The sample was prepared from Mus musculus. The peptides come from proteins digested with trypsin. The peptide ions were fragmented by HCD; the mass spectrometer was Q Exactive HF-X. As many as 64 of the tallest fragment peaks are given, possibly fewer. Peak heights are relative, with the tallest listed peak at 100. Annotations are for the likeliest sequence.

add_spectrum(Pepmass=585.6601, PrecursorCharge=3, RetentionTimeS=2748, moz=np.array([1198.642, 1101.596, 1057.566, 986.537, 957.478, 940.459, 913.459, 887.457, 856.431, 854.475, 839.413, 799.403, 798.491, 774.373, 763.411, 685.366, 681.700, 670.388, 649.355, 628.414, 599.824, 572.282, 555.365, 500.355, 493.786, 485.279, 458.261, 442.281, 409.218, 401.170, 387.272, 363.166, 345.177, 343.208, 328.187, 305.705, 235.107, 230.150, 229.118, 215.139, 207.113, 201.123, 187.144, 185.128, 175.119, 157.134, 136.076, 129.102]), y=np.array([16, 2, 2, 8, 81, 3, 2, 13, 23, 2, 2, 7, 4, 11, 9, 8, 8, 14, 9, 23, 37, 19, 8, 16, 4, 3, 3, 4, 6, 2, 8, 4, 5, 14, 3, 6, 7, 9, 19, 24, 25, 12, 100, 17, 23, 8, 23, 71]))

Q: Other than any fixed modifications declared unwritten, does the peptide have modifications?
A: No, nothing to report.

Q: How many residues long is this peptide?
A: The peptide is 16 residues long.

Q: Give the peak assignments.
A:
175.119: y1
343.208: y3
442.281: y4
555.365: y5
670.388: y6
798.491: y7
493.786: y9²⁺
1101.596: y10
1198.642: y11
599.824: y11²⁺
649.355: y12²⁺
763.411: y14²⁺
230.150: b2
345.177: b3
458.261: b4
856.431: b8
957.478: b9
485.279: y9-NH3²⁺
839.413: b8-NH3
940.459: b9-NH3
328.187: internal DLV
401.170: internal PDST

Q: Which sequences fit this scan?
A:
1. TKDLVPDSTKDLVPAR (confidence 0.99)

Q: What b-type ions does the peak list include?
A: b2, b3, b4, b8 and b9.

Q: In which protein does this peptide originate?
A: Sororin (Cdca5, Q9CPY3), residues 201 to 216.

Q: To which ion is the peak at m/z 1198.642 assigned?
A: The signal at m/z 1198.642 is annotated y11: the last 11 residues (PDSTKDLVPAR), charge 1+.

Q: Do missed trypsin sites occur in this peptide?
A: It contains 2, located after K2 and K10.